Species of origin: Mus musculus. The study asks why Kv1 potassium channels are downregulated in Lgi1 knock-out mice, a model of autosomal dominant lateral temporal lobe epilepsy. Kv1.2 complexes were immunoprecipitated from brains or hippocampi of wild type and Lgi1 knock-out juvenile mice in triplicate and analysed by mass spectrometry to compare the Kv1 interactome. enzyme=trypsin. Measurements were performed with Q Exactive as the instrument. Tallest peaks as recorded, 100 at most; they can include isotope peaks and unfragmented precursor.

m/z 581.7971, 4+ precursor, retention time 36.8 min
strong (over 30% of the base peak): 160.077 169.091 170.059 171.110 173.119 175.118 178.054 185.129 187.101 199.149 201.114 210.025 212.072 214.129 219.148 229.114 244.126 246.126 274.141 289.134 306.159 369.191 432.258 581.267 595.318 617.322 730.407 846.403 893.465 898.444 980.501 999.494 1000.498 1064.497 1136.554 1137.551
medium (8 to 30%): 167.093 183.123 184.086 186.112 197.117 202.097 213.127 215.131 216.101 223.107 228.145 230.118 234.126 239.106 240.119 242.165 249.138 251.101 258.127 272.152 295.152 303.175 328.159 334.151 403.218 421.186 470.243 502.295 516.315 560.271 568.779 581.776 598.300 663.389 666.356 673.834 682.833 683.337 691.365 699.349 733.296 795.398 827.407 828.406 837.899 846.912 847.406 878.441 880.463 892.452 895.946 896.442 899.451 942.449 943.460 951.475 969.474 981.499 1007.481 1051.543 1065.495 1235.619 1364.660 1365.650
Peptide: ISWFVNNVEVHTAQTQTH[Carbamidomethyl]R, 0.70; alternatively something unlisted, 0.30
Measured neutral mass: 2323.159 Da
Fragment annotation:
ion	m/z
y1	175.12
int(VNN)	328.16
b3-H2O	369.19
int(SWF)	421.19
y3	470.24
y9-NH3^2	560.27
y9^2	568.78
y4	598.30
y11-H2O^2	673.83
y11^2	682.83
y11^2 isotope	683.34
y5	699.35
y6	827.41
y6 isotope	828.41
y14-NH3^2	837.90
y14^2	846.40
y14^2 isotope	846.91
y15^2	895.95
y15^2 isotope	896.44
y7	898.44
y7 isotope	899.45
y16^2	969.47
y8	999.49
y8 isotope	1000.50
y9	1136.55
y9 isotope	1137.55
y10	1235.62
y11	1364.66